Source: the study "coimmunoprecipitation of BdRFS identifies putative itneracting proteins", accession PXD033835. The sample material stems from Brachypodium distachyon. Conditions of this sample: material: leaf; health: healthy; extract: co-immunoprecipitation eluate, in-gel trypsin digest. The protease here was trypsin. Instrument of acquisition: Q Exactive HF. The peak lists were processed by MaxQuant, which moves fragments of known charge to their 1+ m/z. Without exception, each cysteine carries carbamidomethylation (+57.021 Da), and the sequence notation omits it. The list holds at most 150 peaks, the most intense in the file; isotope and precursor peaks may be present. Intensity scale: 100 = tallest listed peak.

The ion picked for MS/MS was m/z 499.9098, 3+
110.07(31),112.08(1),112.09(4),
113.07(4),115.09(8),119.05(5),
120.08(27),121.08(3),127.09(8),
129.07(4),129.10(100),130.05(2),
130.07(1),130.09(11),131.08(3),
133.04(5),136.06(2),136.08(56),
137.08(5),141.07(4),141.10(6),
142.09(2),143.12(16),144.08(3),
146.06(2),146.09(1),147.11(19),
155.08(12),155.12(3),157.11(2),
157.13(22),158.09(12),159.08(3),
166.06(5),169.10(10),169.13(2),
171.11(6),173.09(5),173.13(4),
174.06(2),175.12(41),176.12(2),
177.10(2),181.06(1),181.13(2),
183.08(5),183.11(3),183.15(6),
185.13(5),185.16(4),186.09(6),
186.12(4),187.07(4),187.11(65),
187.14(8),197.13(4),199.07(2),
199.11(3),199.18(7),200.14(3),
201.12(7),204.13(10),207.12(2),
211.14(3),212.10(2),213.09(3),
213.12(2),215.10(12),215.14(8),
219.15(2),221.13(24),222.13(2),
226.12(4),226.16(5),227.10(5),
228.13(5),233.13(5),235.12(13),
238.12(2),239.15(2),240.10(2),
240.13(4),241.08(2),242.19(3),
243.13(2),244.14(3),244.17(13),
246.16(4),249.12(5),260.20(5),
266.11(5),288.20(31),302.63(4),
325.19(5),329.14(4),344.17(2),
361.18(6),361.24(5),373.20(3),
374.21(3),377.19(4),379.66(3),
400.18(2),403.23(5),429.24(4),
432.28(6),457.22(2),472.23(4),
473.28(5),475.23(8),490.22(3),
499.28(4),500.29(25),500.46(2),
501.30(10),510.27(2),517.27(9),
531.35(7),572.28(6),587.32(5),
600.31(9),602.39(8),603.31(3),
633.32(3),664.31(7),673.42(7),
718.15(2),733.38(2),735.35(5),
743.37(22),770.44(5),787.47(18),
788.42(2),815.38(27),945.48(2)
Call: KQW(+31.99)PYVM(+15.99)NDLR (0.90)
Modified residues: dioxidation on W3 and oxidation on M7
Formula: C66H100N18O20S
Calculated mass: 1496.7082 Da
Precursor error: -0.4 ppm
Intensity explained: 22%
Observed mass: 1496.708 Da
Annotated peaks:
  175.12 y1
  288.20 y2
  403.23 y3
  517.27 y4
  664.31 y5
  475.23 b3
  238.12 b3++
  572.28 b4
  735.35 b5
  157.11 y1-H2O
  158.09 y1-NH3
  239.15 b2-H2O
  240.13 b2-NH3
  120.08 b2-H2O++
  457.22 b3-H2O
  112.09 imm R-NH3
  136.08 imm Y
  137.08 imm Y M+1
  176.12 y1 M+1